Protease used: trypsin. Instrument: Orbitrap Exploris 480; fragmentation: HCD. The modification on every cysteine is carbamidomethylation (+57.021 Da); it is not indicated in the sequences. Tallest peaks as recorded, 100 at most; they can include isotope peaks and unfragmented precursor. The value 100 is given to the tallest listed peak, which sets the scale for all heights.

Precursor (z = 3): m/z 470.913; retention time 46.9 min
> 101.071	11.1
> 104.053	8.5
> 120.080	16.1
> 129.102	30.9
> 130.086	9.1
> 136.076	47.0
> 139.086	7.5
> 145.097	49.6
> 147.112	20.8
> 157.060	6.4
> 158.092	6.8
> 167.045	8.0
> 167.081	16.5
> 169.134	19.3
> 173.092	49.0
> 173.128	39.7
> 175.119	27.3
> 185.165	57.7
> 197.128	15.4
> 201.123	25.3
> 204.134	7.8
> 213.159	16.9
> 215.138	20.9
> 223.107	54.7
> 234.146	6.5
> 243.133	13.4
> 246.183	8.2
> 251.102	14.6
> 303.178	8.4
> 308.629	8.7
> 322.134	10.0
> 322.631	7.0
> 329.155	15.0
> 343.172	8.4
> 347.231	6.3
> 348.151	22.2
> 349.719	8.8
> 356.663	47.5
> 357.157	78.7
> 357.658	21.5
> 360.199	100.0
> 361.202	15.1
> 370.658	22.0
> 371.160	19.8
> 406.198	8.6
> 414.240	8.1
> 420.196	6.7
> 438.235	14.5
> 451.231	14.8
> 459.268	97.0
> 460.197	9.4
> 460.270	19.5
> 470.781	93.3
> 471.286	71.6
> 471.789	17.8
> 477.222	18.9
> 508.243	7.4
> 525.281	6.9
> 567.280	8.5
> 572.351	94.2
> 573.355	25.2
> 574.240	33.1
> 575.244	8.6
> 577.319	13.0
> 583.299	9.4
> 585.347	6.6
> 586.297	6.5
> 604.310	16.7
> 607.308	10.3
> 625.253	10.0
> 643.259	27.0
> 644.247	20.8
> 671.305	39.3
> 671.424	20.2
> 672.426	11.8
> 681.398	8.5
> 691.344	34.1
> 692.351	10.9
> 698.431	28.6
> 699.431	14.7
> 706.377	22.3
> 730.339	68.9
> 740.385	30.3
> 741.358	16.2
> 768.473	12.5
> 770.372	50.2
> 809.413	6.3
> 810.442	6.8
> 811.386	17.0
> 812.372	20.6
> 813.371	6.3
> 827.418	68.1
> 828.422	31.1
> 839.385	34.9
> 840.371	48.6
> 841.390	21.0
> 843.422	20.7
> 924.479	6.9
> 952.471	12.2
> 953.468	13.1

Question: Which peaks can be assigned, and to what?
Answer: y1 +R (175.119), y3 +GA (303.178), y4 +G (360.199), y5 +V (459.268), y6 +L (572.351), y7 +V (671.424), y8 +P (768.473), b3 +RGD (329.155), b4 +M (460.197), b5 +N (574.240), b6 +S(-18.01) (643.259), b6²⁺ (322.134), b7²⁺ +P (370.658), b8 +V (839.385), b8²⁺ (420.196), b9 +L (952.471), b12²⁺ +VGG (583.299), y1-NH3 (158.092), y4-NH3 (343.172), b6-H2O (625.253), a8 (811.386), M immonium (104.053), y4+i (361.202), b7²⁺+i (371.160), y5+i (460.270), y6+i (573.355), b5+i (575.244), y7+i (672.426), b9+i (953.468)

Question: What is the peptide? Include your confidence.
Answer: RGDMNS(-18.01)PVLVGGAR (probable, 90%)